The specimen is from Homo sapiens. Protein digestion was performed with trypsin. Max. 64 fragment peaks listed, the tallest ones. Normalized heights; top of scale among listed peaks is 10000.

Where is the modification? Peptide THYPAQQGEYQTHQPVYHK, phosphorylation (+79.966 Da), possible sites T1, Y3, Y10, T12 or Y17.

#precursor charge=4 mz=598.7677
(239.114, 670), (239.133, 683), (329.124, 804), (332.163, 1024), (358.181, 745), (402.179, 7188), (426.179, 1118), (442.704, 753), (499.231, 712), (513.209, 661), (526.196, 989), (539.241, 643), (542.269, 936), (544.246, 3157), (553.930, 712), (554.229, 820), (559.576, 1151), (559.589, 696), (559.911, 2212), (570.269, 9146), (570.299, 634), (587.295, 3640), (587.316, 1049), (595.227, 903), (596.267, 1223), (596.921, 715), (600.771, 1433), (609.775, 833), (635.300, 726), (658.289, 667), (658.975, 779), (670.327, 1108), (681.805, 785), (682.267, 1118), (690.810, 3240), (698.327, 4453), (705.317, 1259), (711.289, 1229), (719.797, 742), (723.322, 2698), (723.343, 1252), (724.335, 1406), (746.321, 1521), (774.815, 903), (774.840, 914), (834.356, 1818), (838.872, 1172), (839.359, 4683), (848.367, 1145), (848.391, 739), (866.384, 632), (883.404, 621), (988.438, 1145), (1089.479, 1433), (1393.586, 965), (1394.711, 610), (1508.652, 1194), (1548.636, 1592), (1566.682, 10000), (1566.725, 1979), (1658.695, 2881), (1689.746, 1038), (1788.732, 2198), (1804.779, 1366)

Answer: Y17 (THYPAQQGEYQTHQPVY[Phospho]HK). Putting the modification on Y17 matches y(5)+ at 723.322 and y(7)+ at 988.438; putting it on T12 does not. Y17 fits y(5)+ at 723.322, y(7)+ at 988.438 and y(8)+ at 1089.479; the alternative, Y10, fails to. The fragment evidence, b(3)+ at 402.179, b(5)+ at 570.269 and y(12)+ at 1566.682, agrees with Y17 but not with Y3.

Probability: 0.99
Peak identities:
  239.11 b(2)+
  332.16 internal YPA
  402.18 b(3)+
  499.23 b(4)+
  539.24 y(17)++++
  542.27 a(5)+
  570.27 b(5)+
  600.77 y(9)-NH3++
  670.33 a(6)+
  681.81 y(10)-H2O++
  690.81 y(10)++
  698.33 b(6)+
  723.32 y(5)+
  746.32 y(11)-H2O++
  774.84 y(12)-H2O++
  834.36 y(6)-NH3+
  838.87 y(13)-H2O++
  839.36 y(13)-NH3++
  866.38 b(8)-NH3+
  883.40 b(8)+
  988.44 y(7)+
  1089.48 y(8)+
  1566.68 y(12)+
  1804.78 y(14)-H2O+